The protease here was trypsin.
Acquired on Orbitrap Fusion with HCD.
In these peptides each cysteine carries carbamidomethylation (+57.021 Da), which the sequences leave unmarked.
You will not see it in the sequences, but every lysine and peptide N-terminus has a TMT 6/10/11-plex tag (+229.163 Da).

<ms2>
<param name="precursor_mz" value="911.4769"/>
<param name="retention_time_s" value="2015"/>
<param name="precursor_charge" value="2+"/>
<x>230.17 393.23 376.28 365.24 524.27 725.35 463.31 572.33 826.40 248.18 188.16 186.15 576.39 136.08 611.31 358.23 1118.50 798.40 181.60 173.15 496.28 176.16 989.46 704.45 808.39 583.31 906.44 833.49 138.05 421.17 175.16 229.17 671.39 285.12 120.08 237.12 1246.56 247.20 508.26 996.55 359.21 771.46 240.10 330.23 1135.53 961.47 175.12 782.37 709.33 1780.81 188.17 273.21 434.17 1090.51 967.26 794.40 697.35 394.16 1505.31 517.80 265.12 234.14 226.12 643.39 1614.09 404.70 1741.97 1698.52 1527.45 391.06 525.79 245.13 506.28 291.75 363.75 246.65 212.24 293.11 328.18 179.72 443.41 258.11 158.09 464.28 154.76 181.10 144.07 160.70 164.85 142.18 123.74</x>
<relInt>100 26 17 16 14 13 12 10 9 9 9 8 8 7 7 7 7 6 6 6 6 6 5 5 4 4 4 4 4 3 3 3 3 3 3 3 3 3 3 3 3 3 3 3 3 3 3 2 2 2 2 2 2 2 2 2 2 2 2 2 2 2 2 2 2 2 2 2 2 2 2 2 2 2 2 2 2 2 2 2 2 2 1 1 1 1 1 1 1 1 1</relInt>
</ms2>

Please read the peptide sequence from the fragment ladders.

Precursor: m/z 911.4769; charge: 2+; neutral mass: 1820.939 Da.

Take water plus a proton (19.018) as the start and read the y series from the C-terminus:
y1 376.28: +357.26 = K(+229.16)
y2 463.31: +87.03 = S
y3 576.39: +113.08 = L/I
y4 704.45: +128.06 = Q
y5 833.49: +129.04 = E
y6 996.55: +163.06 = Y
Last y -> MH+ (whole peptide): 825.40 = unidentified residues

b ladder (N-terminus first), start = proton (1.007):
b1 393.23: +392.22 = Y with the terminal +229.16
b2 524.27: +131.04 = M
b3 611.31: +87.04 = S
b4 725.35: +114.04 = N
b5 826.40: +101.05 = T
b6 989.46: +163.06 = Y
b7 1118.50: +129.04 = E
b8 1246.56: +128.06 = Q
Step from the final b ion to the whole peptide (MH+ - H2O): 557.38 = unidentified residues

This spectrum was matched to YMSNTYEQLSK, which has a computed mass of 1820.938 Da. The mass differences alone cannot distinguish L from I.

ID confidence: 99%
Peak annotations: y1+ = 376.28; y2+ = 463.31; y3+ = 576.39; y4+ = 704.45; y5+ = 833.49; y6+ = 996.55; b1+ = 393.23; b2+ = 524.27; b3+ = 611.31; b4+ = 725.35; b5+ = 826.40; b6+ = 989.46; b7+ = 1118.50; b8+ = 1246.56; b5-H2O+ = 808.39; a1+ = 365.24; a2+ = 496.28; a3+ = 583.31; a4+ = 697.35; a5+ = 798.40; a6+ = 961.47; a7+ = 1090.51; int TYE = 394.16; int YEQ = 421.17; int MSNT = 434.17; imm Y = 136.08; tag ion = 230.17